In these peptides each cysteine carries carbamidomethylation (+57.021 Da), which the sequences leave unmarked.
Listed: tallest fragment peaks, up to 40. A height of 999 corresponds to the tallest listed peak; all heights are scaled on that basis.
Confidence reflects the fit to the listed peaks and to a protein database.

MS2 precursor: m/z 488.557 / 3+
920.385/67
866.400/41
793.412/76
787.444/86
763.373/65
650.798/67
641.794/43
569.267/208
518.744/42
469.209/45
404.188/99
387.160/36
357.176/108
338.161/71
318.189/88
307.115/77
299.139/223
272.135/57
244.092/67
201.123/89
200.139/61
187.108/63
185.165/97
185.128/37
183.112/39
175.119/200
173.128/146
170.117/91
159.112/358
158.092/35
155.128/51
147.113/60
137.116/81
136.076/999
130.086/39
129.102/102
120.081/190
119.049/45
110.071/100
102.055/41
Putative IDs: {"YYTVFDRDNN(deam)R": "toss-up", "YYTVFDRDN(deam)NR": "toss-up"}
The doubt is over which residue is modified.
Taxon: Homo sapiens
Ions assigned (top candidate):
120.081 imm(F)
136.076 imm(Y)
158.092 y1-NH3
173.128 internal TV-CO
175.119 y1
183.112 internal TV-H2O
201.123 internal TV
272.135 y2-H2O
299.139 a2
338.161 y5^2
387.160 y3-NH3
404.188 y3
469.209 y7^2
518.744 y8^2
569.267 y9^2
641.794 y10-H2O^2
650.798 y10^2
920.385 y7-NH3

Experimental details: Species sampled: Homo sapiens. The sample: material: breast tumour tissue (FFPE) spiked with super-SILAC mix. Peptides were generated by digestion with trypsin. Fragmentation by HCD.